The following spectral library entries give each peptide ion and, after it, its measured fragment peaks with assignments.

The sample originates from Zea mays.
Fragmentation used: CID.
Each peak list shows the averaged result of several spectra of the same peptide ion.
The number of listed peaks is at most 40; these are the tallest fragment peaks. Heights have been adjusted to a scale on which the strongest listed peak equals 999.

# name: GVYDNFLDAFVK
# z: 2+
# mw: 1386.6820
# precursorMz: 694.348
279.091; 182 int YD
320.154; 87 b3
376.107; 63
393.130; 153 int YDN
393.245; 257 y3
435.180; 137 b4
464.279; 301 y4
495.190; 61
512.206; 167
516.199; 74
532.193; 151 b5-NH3
540.197; 85 int YDNF
579.307; 597 y5
590.296; 70
607.781; 183 y10-NH3^2
608.273; 158 y10-NH3^2 13C
616.293; 243 y10^2
616.796; 327 y10^2 13C
651.266; 126
659.265; 127
671.834; 149
676.285; 63
679.263; 190 b6-NH3
685.335; 124 precursor-H2O^2
685.833; 190 precursor-NH3^2
692.388; 999 y6
696.289; 156 b6
702.369; 75
806.334; 61
823.345; 124
839.456; 811 y7
849.438; 111
936.473; 80 y8-NH3
953.498; 749 y8
1051.498; 95 y9-NH3
1052.501; 98 y9-NH3 13C
1068.527; 964 y9
1079.501; 115
1215.568; 73
1231.586; 417 y10
Probability correct: 0.99

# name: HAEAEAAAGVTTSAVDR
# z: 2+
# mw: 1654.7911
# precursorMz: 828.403
209.096; 191 b2
320.134; 408 b3-H2O
409.176; 524 b4
502.205; 189
538.216; 801 b5
547.279; 532 y5
552.292; 156
563.244; 465
584.260; 198
606.347; 179
609.259; 517 b6
680.294; 991 b7
681.281; 187
682.285; 263
687.339; 223
723.325; 197 a8
749.367; 766 y7
751.330; 507 b8
806.892; 324
808.348; 362 b9
810.347; 221
811.385; 193
819.385; 379 precursor-H2O^2
820.881; 210
824.578; 210
831.424; 223 y8-NH3
854.643; 269
905.453; 938 y9
906.480; 561
907.426; 661 b10
976.496; 999 y10
978.500; 215
1008.475; 158 b11
1048.527; 246
1050.538; 219
1118.575; 374 y12
1119.570; 522
1192.481; 248
1247.594; 202 y13
1366.650; 160 b15
Probability correct: 0.99

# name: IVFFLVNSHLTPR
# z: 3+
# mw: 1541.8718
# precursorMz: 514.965
267.149; 160 int FF-CO
295.137; 117 int FF
342.195; 121
373.212; 127 y3
394.207; 135 int VFF
408.223; 97 int FFL
458.301; 91
462.250; 101 y8^2
479.291; 71
486.294; 249 y4
487.307; 80
518.790; 295 y9^2
552.284; 57
586.364; 223
588.355; 62
592.323; 259 y10^2
623.354; 249 y5
631.331; 110
665.855; 264 y11^2
669.405; 58
679.306; 182
685.424; 215
686.427; 302
699.361; 58
700.366; 130
710.385; 404 y6
715.424; 86
735.408; 77
778.372; 112
799.508; 256
806.419; 63 y7-H2O
807.401; 66 y7-NH3
814.452; 76
817.429; 109
824.426; 999 y7
845.422; 61
906.465; 73 y8-NH3
923.490; 611 y8
931.505; 80
1036.579; 391 y9
Probability correct: 0.99

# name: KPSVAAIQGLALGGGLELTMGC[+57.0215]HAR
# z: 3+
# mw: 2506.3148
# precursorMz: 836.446
383.208; 134 y3
426.744; 174 b9^2
518.803; 328 b11^2
537.734; 192 y9^2
575.344; 145 b12^2
600.257; 628 y5
604.349; 156
622.788; 199 y11^2
651.298; 158 y12^2
660.876; 278 b15^2
668.406; 210
679.807; 355 y13^2
703.422; 152
717.417; 171 b16^2
731.298; 586 y6
736.351; 288 y14^2
771.866; 199 y15^2
781.937; 313 b17^2
793.735; 128 y24^3
795.463; 303 b8
830.429; 242 precursor-H2O^3
832.343; 999 y7
838.463; 252
852.482; 600 b9
889.001; 141 b19^2
920.948; 169 y18^2
945.427; 625 y8
965.566; 376 b10
1036.600; 646 b11
1074.468; 514 y9
1149.685; 255 b12
1244.570; 129 y11
1301.598; 151 y12
1320.749; 118 b15
1358.615; 310 y13
Probability correct: 0.99

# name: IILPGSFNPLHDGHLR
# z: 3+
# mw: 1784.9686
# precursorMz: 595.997
227.170; 90 b2
472.749; 70 y8^2
482.276; 147 y4
482.906; 288 y13^3
486.190; 78
529.770; 79 y9^2
600.271; 46 int PGSFNP
646.820; 96 y11^2
675.329; 199 y12^2
714.850; 59 y13-H2O^2
715.345; 134 y13-NH3^2
720.404; 126
723.856; 999 y13^2
734.359; 292 y6
745.414; 103
780.397; 282 y14^2
791.442; 60
816.446; 216
847.444; 82 y7
850.413; 43
915.510; 70
944.493; 420 y8
1058.534; 99 y9
Probability correct: 0.99

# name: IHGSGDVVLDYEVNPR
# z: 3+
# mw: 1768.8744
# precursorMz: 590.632
386.207; 113 y3
485.275; 324 y4
555.602; 301
567.244; 239 b6
614.317; 442 y5
625.357; 78
652.299; 71
666.310; 999 b7
737.379; 96 a8
738.437; 142
765.377; 845 b8
777.378; 490 y6
878.457; 111 b9
892.403; 699 y7
993.486; 169 b10
1005.489; 337 y8
Probability correct: 0.99